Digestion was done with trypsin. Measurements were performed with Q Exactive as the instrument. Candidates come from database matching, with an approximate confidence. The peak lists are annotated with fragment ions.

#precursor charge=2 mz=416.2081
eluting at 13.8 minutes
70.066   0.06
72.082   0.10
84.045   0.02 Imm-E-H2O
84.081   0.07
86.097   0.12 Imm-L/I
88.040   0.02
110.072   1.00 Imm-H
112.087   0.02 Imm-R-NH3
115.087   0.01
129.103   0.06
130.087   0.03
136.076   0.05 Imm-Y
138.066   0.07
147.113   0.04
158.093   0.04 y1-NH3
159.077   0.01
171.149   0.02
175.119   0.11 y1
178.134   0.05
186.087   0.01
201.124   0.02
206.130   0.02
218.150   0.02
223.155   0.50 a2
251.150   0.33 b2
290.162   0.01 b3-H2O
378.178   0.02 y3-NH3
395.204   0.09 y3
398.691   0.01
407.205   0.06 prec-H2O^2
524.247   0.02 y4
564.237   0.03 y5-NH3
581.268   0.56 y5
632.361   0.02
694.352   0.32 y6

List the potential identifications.
HLGEGYR - 0.99